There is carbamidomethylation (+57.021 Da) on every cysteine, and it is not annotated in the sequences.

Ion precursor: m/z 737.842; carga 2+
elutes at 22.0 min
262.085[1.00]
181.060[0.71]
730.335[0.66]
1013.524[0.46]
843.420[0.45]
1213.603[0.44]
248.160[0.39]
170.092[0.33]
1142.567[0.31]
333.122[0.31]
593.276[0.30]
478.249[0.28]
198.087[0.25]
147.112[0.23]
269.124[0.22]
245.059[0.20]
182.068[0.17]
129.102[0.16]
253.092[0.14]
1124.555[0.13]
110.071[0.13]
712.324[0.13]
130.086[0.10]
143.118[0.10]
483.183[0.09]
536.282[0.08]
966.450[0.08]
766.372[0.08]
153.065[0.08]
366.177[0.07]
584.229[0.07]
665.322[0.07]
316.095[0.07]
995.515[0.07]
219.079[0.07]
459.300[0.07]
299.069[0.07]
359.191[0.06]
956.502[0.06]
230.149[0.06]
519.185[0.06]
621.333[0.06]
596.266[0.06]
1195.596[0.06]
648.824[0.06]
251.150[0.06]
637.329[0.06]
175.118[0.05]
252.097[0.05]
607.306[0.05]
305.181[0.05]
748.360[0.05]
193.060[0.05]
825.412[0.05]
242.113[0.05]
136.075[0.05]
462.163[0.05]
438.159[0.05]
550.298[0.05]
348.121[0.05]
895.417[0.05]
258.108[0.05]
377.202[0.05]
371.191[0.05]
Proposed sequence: NM[+15.9949]AEGIIHDTETK
Posterior probability: 0.99
Matched intensity: 74%; Taxon: Homo sapiens; Neutral mass: 1473.669 Da; Order taken from the database: N1-M2
Fragment ions: 147.112 y1, 248.160 y2, 377.202 y3, 478.249 y4, 593.276 y5, 730.335 y6, 843.420 y7, 956.502 y8, 1013.524 y9, 1142.567 y10, 1213.603 y11, 607.306 y11^2, 262.085 b2, 333.122 b3, 462.163 b4, 519.185 b5, 129.102 y1-H2O, 130.086 y1-NH3, 230.149 y2-H2O, 359.191 y3-H2O, 712.324 y6-H2O, 825.412 y7-H2O, 995.515 y9-H2O, 1124.555 y10-H2O, 1195.596 y11-H2O, 198.087 b2-CH4SO, 245.059 b2-NH3, 269.124 b3-CH4SO, 316.095 b3-NH3, 219.079 internal M[+15.9949]A, 251.150 internal IH, 253.092 internal HD, 258.108 internal AEG, 348.121 internal M[+15.9949]AE, 366.177 internal IHD, 371.191 internal AEGI, 483.183 internal HDTE, 110.071 imm H

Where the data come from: The sample originates from Homo sapiens. Sample conditions: clinical group: histologically normal; time: adult; material: liver; extract: basic reversed-phase peptide fractionation; method: basic reversed-phase fractionation, LTQ Orbitrap Velos; fraction: 12. Acquired with HCD fragmentation.